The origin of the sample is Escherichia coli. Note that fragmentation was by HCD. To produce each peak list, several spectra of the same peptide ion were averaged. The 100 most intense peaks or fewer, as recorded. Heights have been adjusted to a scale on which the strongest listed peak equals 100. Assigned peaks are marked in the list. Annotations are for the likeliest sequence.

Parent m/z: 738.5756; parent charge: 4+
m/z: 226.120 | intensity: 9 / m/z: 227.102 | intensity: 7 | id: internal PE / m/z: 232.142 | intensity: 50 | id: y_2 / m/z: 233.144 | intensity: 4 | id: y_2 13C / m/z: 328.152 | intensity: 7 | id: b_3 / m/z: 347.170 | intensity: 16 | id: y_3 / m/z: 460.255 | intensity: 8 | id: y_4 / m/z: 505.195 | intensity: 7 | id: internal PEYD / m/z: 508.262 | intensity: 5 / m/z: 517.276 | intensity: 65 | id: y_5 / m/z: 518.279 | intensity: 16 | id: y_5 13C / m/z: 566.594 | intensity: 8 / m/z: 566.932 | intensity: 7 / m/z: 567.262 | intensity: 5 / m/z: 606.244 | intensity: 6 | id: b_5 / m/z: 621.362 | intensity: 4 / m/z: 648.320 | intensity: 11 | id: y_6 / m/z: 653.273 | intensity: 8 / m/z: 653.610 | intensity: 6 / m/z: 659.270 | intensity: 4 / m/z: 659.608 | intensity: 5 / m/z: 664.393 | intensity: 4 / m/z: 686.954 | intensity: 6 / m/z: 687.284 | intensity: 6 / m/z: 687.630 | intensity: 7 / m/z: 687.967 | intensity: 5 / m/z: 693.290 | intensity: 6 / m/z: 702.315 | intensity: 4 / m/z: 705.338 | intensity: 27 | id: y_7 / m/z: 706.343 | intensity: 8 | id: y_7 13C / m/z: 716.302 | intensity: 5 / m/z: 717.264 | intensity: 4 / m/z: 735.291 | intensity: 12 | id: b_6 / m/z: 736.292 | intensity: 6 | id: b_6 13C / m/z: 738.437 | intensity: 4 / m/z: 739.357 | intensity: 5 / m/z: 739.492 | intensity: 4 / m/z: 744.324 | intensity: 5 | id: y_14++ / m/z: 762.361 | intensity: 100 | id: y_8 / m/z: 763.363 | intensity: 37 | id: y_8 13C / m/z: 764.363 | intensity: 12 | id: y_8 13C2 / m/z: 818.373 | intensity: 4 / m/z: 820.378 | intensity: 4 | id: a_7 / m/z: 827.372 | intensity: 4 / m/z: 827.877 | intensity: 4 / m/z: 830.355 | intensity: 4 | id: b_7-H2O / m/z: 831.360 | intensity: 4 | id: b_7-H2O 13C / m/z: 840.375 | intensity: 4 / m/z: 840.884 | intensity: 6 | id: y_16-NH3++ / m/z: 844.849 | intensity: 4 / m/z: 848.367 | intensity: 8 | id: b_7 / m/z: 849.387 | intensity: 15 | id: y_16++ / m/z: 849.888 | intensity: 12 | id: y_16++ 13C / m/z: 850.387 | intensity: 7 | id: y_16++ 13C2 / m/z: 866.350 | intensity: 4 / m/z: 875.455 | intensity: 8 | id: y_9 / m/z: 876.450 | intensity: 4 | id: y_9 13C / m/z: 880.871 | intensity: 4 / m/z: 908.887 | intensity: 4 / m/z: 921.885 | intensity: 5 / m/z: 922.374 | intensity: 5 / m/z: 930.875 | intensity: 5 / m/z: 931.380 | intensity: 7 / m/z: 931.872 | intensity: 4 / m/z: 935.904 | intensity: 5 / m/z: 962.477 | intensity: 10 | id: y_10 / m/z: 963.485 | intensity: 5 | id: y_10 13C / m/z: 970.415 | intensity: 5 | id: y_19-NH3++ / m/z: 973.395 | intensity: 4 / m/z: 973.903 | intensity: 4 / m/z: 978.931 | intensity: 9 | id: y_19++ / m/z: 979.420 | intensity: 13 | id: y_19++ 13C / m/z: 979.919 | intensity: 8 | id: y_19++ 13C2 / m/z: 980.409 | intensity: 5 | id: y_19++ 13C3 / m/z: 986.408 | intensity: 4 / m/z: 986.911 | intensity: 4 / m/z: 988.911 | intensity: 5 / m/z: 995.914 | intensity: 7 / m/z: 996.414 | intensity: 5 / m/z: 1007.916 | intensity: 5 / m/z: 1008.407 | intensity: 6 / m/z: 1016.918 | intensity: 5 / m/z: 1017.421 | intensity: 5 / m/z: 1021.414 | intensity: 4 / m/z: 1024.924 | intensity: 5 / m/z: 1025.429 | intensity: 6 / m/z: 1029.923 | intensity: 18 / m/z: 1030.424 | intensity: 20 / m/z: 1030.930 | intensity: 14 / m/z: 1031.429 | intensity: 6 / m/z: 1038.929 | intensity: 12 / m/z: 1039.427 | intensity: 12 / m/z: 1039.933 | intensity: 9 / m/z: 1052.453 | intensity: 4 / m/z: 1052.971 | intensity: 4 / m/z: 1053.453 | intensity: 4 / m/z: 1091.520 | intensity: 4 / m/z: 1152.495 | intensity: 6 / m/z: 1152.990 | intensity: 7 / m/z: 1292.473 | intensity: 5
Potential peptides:
* TPEYDELFSGDPIWATESIGGMGLDGR with a potassium ion in place of a proton (+37.956 Da); the site is not settled (very high)